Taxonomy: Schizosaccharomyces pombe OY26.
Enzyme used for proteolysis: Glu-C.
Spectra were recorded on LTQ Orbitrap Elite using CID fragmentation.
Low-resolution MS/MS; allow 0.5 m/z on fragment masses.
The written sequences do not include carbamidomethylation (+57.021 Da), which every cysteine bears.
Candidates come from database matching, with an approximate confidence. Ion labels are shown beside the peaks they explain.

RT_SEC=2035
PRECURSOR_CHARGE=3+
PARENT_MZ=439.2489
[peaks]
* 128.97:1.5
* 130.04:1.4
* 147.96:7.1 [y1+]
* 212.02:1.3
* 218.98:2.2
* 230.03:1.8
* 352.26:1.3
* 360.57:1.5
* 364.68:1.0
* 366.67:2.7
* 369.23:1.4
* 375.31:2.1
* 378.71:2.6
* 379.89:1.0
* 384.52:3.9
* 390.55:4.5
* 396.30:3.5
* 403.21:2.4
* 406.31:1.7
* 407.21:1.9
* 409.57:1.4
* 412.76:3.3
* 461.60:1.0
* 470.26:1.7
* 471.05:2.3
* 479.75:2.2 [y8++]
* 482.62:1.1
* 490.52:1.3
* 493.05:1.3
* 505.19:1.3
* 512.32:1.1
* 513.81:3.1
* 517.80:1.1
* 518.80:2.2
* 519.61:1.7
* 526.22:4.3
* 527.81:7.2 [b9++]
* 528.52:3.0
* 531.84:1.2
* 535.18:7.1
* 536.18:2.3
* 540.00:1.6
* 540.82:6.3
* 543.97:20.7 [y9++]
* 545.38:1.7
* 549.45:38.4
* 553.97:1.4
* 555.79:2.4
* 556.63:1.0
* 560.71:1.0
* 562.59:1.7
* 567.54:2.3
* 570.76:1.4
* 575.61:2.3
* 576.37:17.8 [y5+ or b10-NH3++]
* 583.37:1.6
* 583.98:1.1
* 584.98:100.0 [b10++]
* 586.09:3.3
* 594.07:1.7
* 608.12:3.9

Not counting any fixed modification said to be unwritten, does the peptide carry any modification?
No reportable modification.

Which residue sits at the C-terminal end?
It is glutamate (E).

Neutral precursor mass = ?
(m/z − 1.00728) × 3 = 1314.725 Da.

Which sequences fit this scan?
- TKQLRLKADNE (99%)

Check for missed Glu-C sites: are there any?
Zero missed sites.

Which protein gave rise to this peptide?
Tropomyosin (cdc8, Q02088), residues 64 to 74.